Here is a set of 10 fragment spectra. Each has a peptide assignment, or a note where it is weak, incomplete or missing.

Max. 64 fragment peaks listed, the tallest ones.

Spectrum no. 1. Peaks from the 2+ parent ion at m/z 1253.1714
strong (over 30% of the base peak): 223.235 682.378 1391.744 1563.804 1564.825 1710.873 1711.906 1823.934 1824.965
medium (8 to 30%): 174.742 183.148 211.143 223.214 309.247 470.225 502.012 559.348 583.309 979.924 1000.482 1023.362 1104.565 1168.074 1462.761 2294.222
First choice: IGDSPIVLFTASSITDTEVAELVK (confidence 90%)
Modified residues: none | Calculated mass: 2504.3262 Da | Error: +0.8 ppm
Assigned peaks:
183.148 → PI-CO internal
211.143 → PI internal
470.225 → b5
559.348 → y5
583.309 → b6
682.378 → b7
1104.565 → y10
1391.744 → y13
1462.761 → y14
1563.804 → y15
1710.873 → y16
1823.934 → y17

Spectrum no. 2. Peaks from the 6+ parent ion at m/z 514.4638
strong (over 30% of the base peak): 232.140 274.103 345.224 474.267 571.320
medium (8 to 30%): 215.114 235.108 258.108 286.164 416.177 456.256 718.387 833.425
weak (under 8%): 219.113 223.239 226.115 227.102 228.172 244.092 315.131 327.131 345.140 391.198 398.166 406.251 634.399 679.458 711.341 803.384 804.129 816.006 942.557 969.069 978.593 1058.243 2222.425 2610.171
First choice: TGDAAIVKIKPVRPLAIETFKDFPEIGR (confidence 90%)
Modified residues: none | Calculated mass: 3080.7386 Da | Error: +0.2 ppm
Assigned peaks:
215.114 → y2-NH3
227.102 → PE internal
228.172 → VK internal
232.140 → y2
244.092 → GDA internal
258.108 → DAA internal
274.103 → b3
286.164 → y5 2+
315.131 → GDAA internal
327.131 → b4-H2O
345.140 → b4
345.224 → y3
391.198 → FKD internal
398.166 → b5-H2O
416.177 → b5
456.256 → y4-H2O
474.267 → y4
571.320 → y5
634.399 → PVRPLA internal
718.387 → y6
816.006 → b16 2+
978.593 → b19-H2O 2+

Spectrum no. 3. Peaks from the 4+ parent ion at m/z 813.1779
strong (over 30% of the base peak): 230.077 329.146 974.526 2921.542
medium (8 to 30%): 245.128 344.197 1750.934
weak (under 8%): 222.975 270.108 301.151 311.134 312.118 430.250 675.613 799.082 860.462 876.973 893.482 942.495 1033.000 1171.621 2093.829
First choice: NDVPFVLAGSIRDDGPIPDVVTDVVEAQRR (confidence 60%)
Assigned peaks:
230.077 → b2
245.128 → PF internal
270.108 → DGP internal
301.151 → a3
311.134 → b3-H2O
312.118 → b3-NH3
329.146 → b3
344.197 → VPF internal
974.526 → y27 3+
1750.934 → y16
2921.542 → y27

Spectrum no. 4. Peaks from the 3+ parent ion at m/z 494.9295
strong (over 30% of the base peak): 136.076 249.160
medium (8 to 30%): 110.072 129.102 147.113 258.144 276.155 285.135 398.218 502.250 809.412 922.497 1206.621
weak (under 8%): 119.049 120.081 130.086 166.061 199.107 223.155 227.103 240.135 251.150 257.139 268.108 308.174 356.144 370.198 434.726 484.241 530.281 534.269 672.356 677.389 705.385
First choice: YLFHLHGLPEEK (confidence 99%)
Modified residues: none | Calculated mass: 1481.7667 Da | Error: -0.0 ppm
Assigned peaks:
110.072 → immonium H
120.081 → immonium F
129.102 → y1-H2O
130.086 → y1-NH3
136.076 → immonium Y
147.113 → y1
199.107 → PE-CO internal
223.155 → HL-CO internal
227.103 → PE internal
249.160 → a2
251.150 → HL internal
257.139 → FH-CO internal
258.144 → y2-H2O
276.155 → y2
285.135 → FH internal
308.174 → y5 2+
356.144 → PEE internal
398.218 → LFH internal
434.726 → b7 2+
484.241 → y4-H2O
502.250 → y4
530.281 → y9 2+
672.356 → y6
809.412 → y7
922.497 → y8
1206.621 → y10

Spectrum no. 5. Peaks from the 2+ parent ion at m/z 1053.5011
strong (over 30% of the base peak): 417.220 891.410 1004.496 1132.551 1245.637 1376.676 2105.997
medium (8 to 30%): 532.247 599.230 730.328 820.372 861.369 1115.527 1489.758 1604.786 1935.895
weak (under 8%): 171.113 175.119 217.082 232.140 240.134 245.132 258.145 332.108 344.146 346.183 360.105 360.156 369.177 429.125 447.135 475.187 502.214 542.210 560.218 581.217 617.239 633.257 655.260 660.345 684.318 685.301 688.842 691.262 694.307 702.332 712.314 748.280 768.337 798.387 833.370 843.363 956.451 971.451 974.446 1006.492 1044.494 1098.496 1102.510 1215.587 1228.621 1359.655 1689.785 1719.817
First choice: GLSEDDLMIQLAC(+57.02)KDANGR (confidence 99%)
Modified residues: carbamidomethylation on C13 | Calculated mass: 2104.9881 Da | Error: -0.2 ppm
Assigned peaks:
171.113 → b2
175.119 → y1
217.082 → SE internal
232.140 → y2
240.134 → b3-H2O
245.132 → LM internal
258.145 → b3
332.108 → SED internal
344.146 → DDL internal
346.183 → y3
360.105 → EDD internal
360.156 → DLM internal
369.177 → b4-H2O
417.220 → y4
447.135 → SEDD internal
475.187 → DDLM internal
502.214 → b5
532.247 → y5
599.230 → b6-H2O
617.239 → b6
660.345 → y6
688.842 → y12 2+
702.332 → a7
712.314 → b7-H2O
730.328 → b7
820.372 → y7
833.370 → a8
861.369 → b8
891.410 → y8
974.446 → b9
1004.496 → y9
1044.494 → precursor-H2O 2+
1102.510 → b10
1115.527 → y10-NH3
1132.551 → y10
1215.587 → b11
1228.621 → y11-NH3
1245.637 → y11
1359.655 → y12-NH3
1376.676 → y12
1489.758 → y13
1604.786 → y14
1689.785 → b15
1719.817 → y15
1935.895 → y17
2105.997 → precursor

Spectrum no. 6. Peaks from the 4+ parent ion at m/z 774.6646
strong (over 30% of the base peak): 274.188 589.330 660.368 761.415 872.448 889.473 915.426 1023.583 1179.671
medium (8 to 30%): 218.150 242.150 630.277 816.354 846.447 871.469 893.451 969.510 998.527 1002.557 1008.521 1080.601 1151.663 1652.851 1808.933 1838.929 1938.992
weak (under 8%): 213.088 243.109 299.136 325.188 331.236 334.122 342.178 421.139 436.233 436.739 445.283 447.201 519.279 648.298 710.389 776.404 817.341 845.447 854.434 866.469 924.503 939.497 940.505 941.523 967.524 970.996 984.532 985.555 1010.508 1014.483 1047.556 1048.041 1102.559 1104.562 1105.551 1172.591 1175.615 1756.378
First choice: GVPDIERVTIVKQDEEWVIQTAGSNLAK (confidence 90%)
Modified residues: none | Calculated mass: 3094.6299 Da | Error: -0.2 ppm
Assigned peaks:
213.088 → PD internal
218.150 → y2
242.150 → IQ internal
331.236 → y3
436.233 → y9-H2O 2+
445.283 → y4
589.330 → y6
660.368 → y7
710.389 → y19 3+
761.415 → y8
866.469 → b8
871.469 → y9-H2O
872.448 → y9-NH3
889.473 → y9
967.524 → b9
984.532 → y10-H2O
1002.557 → y10
1008.521 → y18 2+
1047.556 → b18 2+
1080.601 → b10
1179.671 → b11
1808.933 → b16

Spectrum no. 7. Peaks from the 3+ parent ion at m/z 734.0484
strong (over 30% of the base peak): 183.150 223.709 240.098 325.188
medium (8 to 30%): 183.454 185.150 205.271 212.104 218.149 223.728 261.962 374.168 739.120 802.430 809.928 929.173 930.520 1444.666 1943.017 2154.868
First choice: (+42.01)-SQPINPFEMALKQLDEVAK (confidence 90%)
Modified residues: acetylation on the N-terminus | Calculated mass: 2199.1246 Da | Error: -0.5 ppm
Assigned peaks:
218.149 → y2
240.098 → b2-H2O
374.168 → PFE internal
802.430 → y7
809.928 → y14 2+
930.520 → y8
1943.017 → y17

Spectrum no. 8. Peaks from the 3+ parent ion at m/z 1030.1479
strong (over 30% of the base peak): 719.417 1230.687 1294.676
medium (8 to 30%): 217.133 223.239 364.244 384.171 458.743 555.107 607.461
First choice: DTPSGDC(+57.02)DVVSFELSGQPFM(+15.99)AISAGPLFK (confidence 60%)
Assigned peaks:
719.417 → y7
1230.687 → y12-CH4SO
1294.676 → y12

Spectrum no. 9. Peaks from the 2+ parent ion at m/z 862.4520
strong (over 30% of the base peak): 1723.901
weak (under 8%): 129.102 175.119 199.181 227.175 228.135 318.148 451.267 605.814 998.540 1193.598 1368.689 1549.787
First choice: LIESAPDVYREYLR (confidence 90%)
Modified residues: none | Calculated mass: 1722.8941 Da | Error: -2.7 ppm
Assigned peaks:
175.119 → y1
199.181 → a2
227.175 → b2
451.267 → y3
605.814 → y9 2+
998.540 → y7
1193.598 → y9-NH3
1368.689 → y11
1549.787 → b13
1723.901 → precursor

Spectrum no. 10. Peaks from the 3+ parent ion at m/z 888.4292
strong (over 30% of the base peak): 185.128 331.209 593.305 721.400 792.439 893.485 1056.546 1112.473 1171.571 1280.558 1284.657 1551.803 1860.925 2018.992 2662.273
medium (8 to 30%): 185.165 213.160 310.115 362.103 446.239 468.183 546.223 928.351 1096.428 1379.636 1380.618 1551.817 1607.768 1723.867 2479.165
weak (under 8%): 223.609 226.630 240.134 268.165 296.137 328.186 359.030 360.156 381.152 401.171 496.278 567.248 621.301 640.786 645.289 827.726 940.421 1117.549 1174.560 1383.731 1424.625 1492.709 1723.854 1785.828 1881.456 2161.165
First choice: AIMDDVSAHGDPAVIDYTAKFDGVR (confidence 99%)
Modified residues: none | Calculated mass: 2662.2697 Da | Error: -1.5 ppm
Assigned peaks:
185.128 → b2
185.165 → VI-CO internal
213.160 → VI internal
268.165 → PAV internal
296.137 → SAH internal
310.115 → HGD internal
328.186 → VID internal
331.209 → y3
360.156 → IMD internal
362.103 → MDD internal
381.152 → AHGD internal
446.239 → y4
496.278 → PAVID internal
546.223 → b5
593.305 → y5
640.786 → b13 2+
645.289 → b6
721.400 → y6
792.439 → y7
893.485 → y8
940.421 → b9
1056.546 → y9
1112.473 → b11
1171.571 → y10
1174.560 → y22 2+
1280.558 → b13
1284.657 → y11
1379.636 → b14
1383.731 → y12
1492.709 → b15
1551.817 → y14
1723.867 → y16
1860.925 → y17
2018.992 → y19
2479.165 → y23

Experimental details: organism=Nitrososphaera viennensis EN76. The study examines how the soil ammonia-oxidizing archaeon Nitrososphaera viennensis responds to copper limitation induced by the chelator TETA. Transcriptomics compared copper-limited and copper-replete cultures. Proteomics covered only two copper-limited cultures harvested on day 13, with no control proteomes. Proteolysis: trypsin. The spectra were recorded on Q Exactive Plus. Fragment m/z values are singly charged equivalents where a charge could be assigned, and as recorded otherwise.